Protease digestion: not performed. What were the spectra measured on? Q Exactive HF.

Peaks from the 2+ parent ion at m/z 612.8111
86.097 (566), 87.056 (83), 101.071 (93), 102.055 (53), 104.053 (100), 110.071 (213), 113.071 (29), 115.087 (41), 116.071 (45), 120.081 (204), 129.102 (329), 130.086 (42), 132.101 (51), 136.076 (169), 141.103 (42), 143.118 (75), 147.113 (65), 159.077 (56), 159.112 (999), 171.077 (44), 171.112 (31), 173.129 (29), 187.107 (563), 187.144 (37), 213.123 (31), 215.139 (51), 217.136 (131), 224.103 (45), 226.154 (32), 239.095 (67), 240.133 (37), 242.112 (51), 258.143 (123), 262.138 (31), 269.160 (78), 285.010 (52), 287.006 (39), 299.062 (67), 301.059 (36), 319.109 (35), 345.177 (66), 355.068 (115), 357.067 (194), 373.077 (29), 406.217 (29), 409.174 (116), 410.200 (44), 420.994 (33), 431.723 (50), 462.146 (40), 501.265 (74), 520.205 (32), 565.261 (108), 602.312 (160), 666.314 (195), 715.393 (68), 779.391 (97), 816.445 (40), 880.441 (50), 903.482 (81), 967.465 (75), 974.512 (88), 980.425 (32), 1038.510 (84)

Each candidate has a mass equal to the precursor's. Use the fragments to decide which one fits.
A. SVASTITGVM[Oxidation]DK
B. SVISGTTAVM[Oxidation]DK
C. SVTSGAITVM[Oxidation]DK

The answer is A, SVASTITGVM[Oxidation]DK. Matched ions (b and y): 13 for A, 6 for B and 6 for C.

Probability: 0.99
Identified fragments: 86.097 Imm-L/I; 104.053 Imm-M; 129.102 y1-H2O+; 130.086 y1-NH3+; 143.118 int(VA-CO); 147.113 y1+; 159.077 int(AS); 159.112 a2+; 171.112 int(VA); 187.107 b2+; 187.144 int(TI-CO); 215.139 int(TI); 240.133 b3-H2O+; 258.143 b3+; 262.138 y2+; 345.177 b4+; 409.174 y3+; 431.723 y8-H2O++; 501.265 y5-CH4SO+; 565.261 y5+; 602.312 y6-CH4SO+; 666.314 y6+; 715.393 y7-CH4SO+; 779.391 y7+; 816.445 b9+; 880.441 y8+; 967.465 y9+; 974.512 y10-CH4SO+; 1038.510 y10+